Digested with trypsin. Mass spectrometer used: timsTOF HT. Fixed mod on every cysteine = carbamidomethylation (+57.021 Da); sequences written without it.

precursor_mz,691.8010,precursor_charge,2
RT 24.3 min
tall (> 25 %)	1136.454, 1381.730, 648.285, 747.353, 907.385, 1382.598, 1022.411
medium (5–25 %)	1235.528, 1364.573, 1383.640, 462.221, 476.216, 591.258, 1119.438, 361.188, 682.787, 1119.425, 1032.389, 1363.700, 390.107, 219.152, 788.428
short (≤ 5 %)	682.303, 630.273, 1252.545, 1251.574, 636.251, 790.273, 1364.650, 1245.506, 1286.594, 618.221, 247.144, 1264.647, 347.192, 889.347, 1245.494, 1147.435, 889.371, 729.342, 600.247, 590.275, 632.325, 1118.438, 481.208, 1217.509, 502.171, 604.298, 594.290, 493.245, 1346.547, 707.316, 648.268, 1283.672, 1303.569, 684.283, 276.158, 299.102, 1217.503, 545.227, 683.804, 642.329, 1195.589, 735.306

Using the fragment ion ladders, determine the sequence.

For precursor m/z 691.8010 and charge 2+: neutral mass 1381.587 Da.

Reading the y ions from the C-terminus, with water plus a proton (19.018) as the start:
y2 276.158: +257.140 = a gap, perhaps E + K, or R + T
y3 347.192: +71.034 = A
y4 462.221: +115.029 = D
y5 591.258: +129.037 = E
y6 648.285: +57.027 = G
y7 747.353: +99.068 = V
y8 907.385: +160.032 = C(+57.02)
y9 1022.411: +115.026 = D
y10 1136.454: +114.043 = N
y11 1235.528: +99.074 = V
Mass difference, last y ion to MH+: 147.07 = F

Starting from a proton (1.007), the b series reads from the N-terminus:
b2 247.144: +246.137 = a gap, perhaps F + V
b3 361.188: +114.044 = N
b4 476.216: +115.028 = D
b5 636.251: +160.035 = C(+57.02)
b6 735.306: +99.055 = V

So far the sequence reads FVNDCVGEDA(257.140 Da), with masses in place of the unread parts.

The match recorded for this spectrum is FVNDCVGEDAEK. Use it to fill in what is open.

- EK: calculated 257.138, observed 257.140
The peptide's calculated mass is 1381.582 Da.

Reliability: near certain, 99%
Ions assigned: 1136.45 -> y10; 648.29 -> y6; 747.35 -> y7; 907.39 -> y8; 1382.60 -> prec; 1022.41 -> y9; 1235.53 -> y11; 462.22 -> y4; 476.22 -> b4; 591.26 -> y5; 361.19 -> b3; 682.79 -> prec-H2O(2+); 1119.43 -> y10-NH3; 390.11 -> internal NDC; 219.15 -> a2; 630.27 -> y6-H2O; 636.25 -> b5; 247.14 -> b2; 347.19 -> y3; 889.37 -> y8-H2O; 729.34 -> y7-H2O; 1118.44 -> y10-H2O; 1217.51 -> y11-H2O; 707.32 -> a6; 276.16 -> y2; 735.31 -> b6